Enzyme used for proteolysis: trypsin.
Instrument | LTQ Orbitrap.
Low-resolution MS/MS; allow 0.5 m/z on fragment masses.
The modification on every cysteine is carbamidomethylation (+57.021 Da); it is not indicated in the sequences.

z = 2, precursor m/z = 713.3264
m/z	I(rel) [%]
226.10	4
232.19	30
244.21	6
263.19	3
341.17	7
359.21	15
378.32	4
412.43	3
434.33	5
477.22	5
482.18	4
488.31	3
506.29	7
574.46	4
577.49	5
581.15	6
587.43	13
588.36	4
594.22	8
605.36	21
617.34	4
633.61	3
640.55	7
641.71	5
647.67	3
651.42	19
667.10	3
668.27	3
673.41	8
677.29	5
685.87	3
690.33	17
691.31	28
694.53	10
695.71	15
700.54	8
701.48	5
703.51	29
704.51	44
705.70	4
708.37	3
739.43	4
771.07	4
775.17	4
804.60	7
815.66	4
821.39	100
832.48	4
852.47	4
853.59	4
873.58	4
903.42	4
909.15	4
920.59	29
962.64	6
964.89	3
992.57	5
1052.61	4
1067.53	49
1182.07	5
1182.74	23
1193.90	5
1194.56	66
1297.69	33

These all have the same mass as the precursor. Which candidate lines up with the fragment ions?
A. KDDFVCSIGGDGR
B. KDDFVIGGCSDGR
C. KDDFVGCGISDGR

Choice B, KDDFVIGGCSDGR. Series b and y, matched ions: 13 for A, 18 for B and 13 for C.

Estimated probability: 99%
Annotated peaks: b2-H2O = 226.10 | y2 = 232.19 | b2 = 244.21 | b3-H2O = 341.17 | b3 = 359.21 | y4 = 434.33 | b4-H2O = 488.31 | b4 = 506.29 | b5-H2O = 587.43 | y5 = 594.22 | b5 = 605.36 | y6 = 651.42 | y7-H2O = 690.33 | y7-NH3 = 691.31 | b6-H2O = 700.54 | p-H2O++ = 704.51 | y7 = 708.37 | y8 = 821.39 | b8 = 832.48 | y9-NH3 = 903.42 | y9 = 920.59 | b9 = 992.57 | y10 = 1067.53 | y11 = 1182.74 | b11 = 1194.56 | y12 = 1297.69